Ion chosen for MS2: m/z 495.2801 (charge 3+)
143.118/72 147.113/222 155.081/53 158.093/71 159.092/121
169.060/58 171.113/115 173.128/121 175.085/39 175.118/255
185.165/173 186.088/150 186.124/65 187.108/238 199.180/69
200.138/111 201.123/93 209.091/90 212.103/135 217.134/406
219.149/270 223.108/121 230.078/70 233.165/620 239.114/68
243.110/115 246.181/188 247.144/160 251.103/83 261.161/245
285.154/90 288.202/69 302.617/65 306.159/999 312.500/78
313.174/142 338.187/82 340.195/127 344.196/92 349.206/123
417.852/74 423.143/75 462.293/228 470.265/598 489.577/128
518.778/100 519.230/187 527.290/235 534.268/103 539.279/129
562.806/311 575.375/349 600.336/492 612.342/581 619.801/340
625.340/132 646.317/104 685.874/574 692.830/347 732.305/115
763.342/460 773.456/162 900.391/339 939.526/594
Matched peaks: y1+ at 147.113, a2+ at 233.165, y2+ at 246.181, b2+ at 261.161, int. VAN at 285.154, int. PNK at 340.195, y8++ at 470.265, y9-NH3++ at 518.778, y9++ at 527.290, y10++ at 562.806, y5+ at 600.336, y11++ at 612.342, b6-NH3+ at 625.340, y12++ at 685.874, y8+ at 939.526
Call: IFVANPNKPQEVK 0.99
Modifications: none | Matched intensity: 39% | Observed mass: 1482.818 Da | Order not shown by the fragments: P6-K8, P9-E11

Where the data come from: This one is from Arabidopsis thaliana. Conditions of this sample: strain: PSB-D; material: cell suspension culture. Cleaved with trypsin. MS/MS acquired on Q Exactive.